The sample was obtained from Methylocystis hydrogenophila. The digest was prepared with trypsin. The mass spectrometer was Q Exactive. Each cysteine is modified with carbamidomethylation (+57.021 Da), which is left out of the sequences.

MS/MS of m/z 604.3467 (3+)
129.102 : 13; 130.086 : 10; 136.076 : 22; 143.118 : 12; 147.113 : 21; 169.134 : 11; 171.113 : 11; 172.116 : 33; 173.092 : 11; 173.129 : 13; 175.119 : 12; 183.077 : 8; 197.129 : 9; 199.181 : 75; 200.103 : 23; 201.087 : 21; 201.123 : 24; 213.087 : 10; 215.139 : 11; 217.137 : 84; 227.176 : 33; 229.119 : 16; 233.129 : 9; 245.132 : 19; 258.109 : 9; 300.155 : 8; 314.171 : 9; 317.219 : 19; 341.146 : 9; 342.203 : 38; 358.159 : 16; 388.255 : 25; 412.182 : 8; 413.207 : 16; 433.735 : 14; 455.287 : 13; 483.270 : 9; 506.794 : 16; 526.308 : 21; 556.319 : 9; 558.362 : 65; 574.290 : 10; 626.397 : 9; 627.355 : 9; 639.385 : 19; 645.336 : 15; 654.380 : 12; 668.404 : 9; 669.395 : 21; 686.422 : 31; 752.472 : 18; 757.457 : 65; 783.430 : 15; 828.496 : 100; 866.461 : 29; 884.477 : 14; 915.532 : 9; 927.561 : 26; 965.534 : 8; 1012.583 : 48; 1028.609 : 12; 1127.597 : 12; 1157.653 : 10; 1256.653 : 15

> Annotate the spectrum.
{"y1-H2O": 129.102, "y1-NH3": 130.086, "internal-VA-CO": 143.118, "y1": 147.113, "internal-VA": 171.113, "internal-TV-CO": 173.129, "a2": 199.181, "internal-AQ": 200.103, "internal-TV": 201.123, "b2": 227.176, "internal-ID": 229.119, "internal-QE": 258.109, "internal-DIA": 300.155, "y3": 317.219, "b3": 342.203, "y4": 388.255, "b4": 455.287, "y6": 558.362, "b6": 654.380, "y7-NH3": 669.395, "y7": 686.422, "y8": 757.457, "b7": 783.430, "y9": 828.496, "b8-H2O": 866.461, "b8": 884.477, "y10": 927.561, "b9-H2O": 965.534, "y11": 1028.609, "y12": 1157.653}

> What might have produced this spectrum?
LIDIAQETVAAQGLAGLK (firm, 99%)

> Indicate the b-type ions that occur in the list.
b2, b3, b4, b6, b7 and b8.

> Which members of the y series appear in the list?
y1, y3, y4, y6, y7, y8, y9, y10, y11 and y12.

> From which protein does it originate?
WHG domain-containing protein (EHO51_15435, A0A3G8MB01, Methylocystis rosea), residues 29 to 46.